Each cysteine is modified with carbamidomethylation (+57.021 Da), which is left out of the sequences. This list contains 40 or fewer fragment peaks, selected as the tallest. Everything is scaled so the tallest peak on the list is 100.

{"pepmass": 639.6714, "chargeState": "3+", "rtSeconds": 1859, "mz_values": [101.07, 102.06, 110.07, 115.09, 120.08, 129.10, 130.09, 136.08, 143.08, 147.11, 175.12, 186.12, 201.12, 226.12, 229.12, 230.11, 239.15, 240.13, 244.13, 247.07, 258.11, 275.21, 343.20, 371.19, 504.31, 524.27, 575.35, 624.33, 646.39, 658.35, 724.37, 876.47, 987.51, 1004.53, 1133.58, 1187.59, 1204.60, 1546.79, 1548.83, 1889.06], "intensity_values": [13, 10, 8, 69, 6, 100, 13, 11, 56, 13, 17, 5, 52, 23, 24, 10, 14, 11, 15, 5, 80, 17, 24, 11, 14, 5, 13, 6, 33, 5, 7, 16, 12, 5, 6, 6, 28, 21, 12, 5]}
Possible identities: {"AADIVDKAEQTEAATQKK": 0.99}
Chemical formula: C80H137N23O31 | Backbone bonds with an ion: 13 of 17 | Protein match: Flagellar assembly protein FliH (HMPREF9195_02250, A0AA87TE16) | Order taken from the database: D6-K7, T11-E12, T15-Q16
Annotated peaks:
101.07 → imm(Q)
102.06 → imm(E)
115.09 → a2
129.10 → y1-H2O
130.09 → y1-NH3
143.08 → b2
147.11 → y1
201.12 → DI-CO internal
229.12 → DI internal
230.11 → a3
244.13 → DK internal
258.11 → b3
275.21 → y2
343.20 → a4
371.19 → b4
504.31 → y4
575.35 → y5
646.39 → y6
658.35 → y12-NH3 2+
724.37 → y13 2+
876.47 → y8
987.51 → y9-NH3
1004.53 → y9
1133.58 → y10
1187.59 → y11-NH3
1204.60 → y11
1546.79 → y14

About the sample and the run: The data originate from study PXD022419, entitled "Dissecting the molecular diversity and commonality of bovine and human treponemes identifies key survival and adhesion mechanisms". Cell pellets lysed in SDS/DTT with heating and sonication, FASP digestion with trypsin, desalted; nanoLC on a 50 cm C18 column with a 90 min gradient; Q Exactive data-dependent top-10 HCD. Experimental condition: material: cell pellet. Proteolytic enzyme: trypsin. The experiment used Q Exactive as its mass spectrometer.